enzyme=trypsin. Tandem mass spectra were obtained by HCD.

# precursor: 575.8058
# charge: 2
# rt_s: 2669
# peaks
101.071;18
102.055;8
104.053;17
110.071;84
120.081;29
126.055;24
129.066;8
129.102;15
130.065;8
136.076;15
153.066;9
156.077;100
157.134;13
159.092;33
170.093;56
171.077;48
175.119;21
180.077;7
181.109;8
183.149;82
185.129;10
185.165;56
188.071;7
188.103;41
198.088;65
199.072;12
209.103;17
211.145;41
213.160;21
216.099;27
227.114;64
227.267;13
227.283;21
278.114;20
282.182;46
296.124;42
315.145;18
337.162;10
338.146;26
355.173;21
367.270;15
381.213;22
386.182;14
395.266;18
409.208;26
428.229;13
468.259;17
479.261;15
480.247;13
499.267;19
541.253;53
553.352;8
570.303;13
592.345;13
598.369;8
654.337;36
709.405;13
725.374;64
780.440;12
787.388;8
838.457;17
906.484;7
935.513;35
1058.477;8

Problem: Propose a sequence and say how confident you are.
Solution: QSPLALWQAH
Certainty: 99%

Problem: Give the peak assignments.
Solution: [(101.071, "a1"), (110.071, "H immonium"), (156.077, "y1"), (157.134, "int(LA-28)"), (159.092, "W immonium"), (183.149, "int(PL-28)"), (185.129, "int(LA)"), (188.103, "a2"), (198.088, "b2-18"), (199.072, "b2-17"), (209.103, "y2-18"), (211.145, "int(PL)"), (216.099, "b2"), (227.114, "y2"), (282.182, "int(PLA)"), (296.124, "b3-17"), (315.145, "int(WQ)"), (337.162, "y3-18"), (338.146, "y3-17"), (355.173, "y3"), (386.182, "int(WQA)"), (395.266, "int(PLAL)"), (409.208, "b4-17"), (428.229, "int(LWQ)"), (468.259, "y8^2"), (479.261, "b5-18"), (480.247, "b5-17"), (499.267, "int(ALWQ)"), (541.253, "y4"), (592.345, "b6-18"), (654.337, "y5"), (709.405, "int(PLALWQ)"), (725.374, "y6"), (838.457, "y7"), (906.484, "b8-18"), (935.513, "y8")]

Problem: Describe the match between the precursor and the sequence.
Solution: Theoretical m/z = 575.8038, thus error = +3.4 ppm.

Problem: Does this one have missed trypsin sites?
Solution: It has none.

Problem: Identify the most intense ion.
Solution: The peak at m/z 156.077 comes from y1, that is, the last residue (H), charge 1+.